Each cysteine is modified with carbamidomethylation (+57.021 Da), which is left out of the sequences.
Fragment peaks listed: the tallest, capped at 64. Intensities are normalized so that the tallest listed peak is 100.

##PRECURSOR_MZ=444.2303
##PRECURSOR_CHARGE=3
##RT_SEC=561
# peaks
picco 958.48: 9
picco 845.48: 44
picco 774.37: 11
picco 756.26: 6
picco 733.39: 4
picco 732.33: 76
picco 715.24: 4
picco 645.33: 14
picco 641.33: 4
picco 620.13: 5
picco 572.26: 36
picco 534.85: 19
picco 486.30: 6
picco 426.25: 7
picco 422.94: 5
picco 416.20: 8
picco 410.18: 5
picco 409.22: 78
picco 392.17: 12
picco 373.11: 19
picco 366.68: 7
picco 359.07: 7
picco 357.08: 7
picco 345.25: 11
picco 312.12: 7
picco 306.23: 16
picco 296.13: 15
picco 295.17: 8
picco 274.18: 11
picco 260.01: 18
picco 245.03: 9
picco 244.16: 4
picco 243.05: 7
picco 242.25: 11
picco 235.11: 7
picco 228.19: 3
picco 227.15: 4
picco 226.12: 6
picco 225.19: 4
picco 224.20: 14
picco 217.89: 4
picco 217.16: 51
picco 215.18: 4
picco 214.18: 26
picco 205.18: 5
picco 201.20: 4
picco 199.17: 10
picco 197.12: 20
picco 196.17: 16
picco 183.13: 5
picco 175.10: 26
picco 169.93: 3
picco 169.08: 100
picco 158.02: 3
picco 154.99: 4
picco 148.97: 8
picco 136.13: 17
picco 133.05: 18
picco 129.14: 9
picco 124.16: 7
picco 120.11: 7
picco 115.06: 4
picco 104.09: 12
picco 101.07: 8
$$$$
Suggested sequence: LMQLICYPHR
Match probability: 0.99
Modifications: only the fixed ones
Mass error: +0.4 ppm
Matched intensity: 49%
Measured neutral mass: 1329.669 Da
Residues whose order the peaks leave open: L1-Q3
Peak labels: {"175.10": "y1", "312.12": "y2", "409.22": "y3", "205.18": "y3++", "572.26": "y4", "732.33": "y5", "366.68": "y5++", "845.48": "y6", "958.48": "y7", "373.11": "b3", "486.30": "b4", "295.17": "y2-NH3", "392.17": "y3-NH3", "715.24": "y5-NH3", "217.16": "a2", "345.25": "a3", "245.03": "b2 or y5+++", "104.09": "imm(M)", "136.13": "imm(Y)", "410.18": "y3 13C", "733.39": "y5 13C"}

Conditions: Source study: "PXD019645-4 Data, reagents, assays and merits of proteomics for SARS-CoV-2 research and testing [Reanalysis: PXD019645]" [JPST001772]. The protease here was trypsin. Tandem mass spectra were obtained on Orbitrap Fusion Lumos. Fragment masses are of low resolution, good to about 0.5 m/z.